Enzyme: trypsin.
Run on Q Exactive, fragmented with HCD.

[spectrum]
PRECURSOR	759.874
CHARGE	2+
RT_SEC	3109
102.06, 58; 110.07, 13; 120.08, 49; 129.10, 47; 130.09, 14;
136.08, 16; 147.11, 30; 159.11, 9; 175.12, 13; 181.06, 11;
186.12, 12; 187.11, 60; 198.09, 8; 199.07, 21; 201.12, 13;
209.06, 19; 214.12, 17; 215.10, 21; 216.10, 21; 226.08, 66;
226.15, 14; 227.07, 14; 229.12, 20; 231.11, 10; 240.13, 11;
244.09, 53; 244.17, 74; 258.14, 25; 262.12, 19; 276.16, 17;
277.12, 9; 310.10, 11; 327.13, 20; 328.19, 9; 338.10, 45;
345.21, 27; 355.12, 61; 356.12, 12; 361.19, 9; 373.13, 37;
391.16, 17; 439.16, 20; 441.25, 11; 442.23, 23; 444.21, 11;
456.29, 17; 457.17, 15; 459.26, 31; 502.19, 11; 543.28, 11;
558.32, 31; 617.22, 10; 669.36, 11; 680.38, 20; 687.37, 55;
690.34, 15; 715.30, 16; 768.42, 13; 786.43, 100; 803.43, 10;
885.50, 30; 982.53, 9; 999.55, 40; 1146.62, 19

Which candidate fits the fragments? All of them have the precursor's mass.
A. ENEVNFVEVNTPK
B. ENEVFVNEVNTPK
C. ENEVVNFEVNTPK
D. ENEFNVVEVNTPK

Option D: ENEFNVVEVNTPK. Per candidate, the matched b and y ions number 10 for A, 9 for B, 9 for C and 12 for D.

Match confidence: 0.99
Labelled peaks: 102.06 [a1+] | 120.08 [imm(F)] | 129.10 [y1-H2O+] | 130.09 [y1-NH3+] | 147.11 [y1+] | 186.12 [internal-NV-CO] | 201.12 [internal-VE-CO] | 214.12 [internal-NV] | 216.10 [a2+] | 226.08 [b2-H2O+] | 226.15 [y2-H2O+] | 227.07 [b2-NH3+] | 229.12 [internal-VE] | 244.09 [b2+] | 244.17 [y2+] | 262.12 [internal-FN] | 277.12 [internal-EF] | 328.19 [y3-NH3+] | 345.21 [y3+] | 355.12 [b3-H2O+] | 361.19 [internal-FNV] | 373.13 [b3+] | 391.16 [internal-NEF] | 441.25 [y4-H2O+] | 442.23 [y4-NH3+] | 444.21 [internal-EVNT] | 459.26 [y4+] | 502.19 [b4-H2O+] | 558.32 [y5+] | 617.22 [b5-NH3+] | 669.36 [y6-H2O+] | 687.37 [y6+] | 715.30 [b6-H2O+] | 768.42 [y7-H2O+] | 786.43 [y7+] | 885.50 [y8+] | 999.55 [y9+] | 1146.62 [y10+]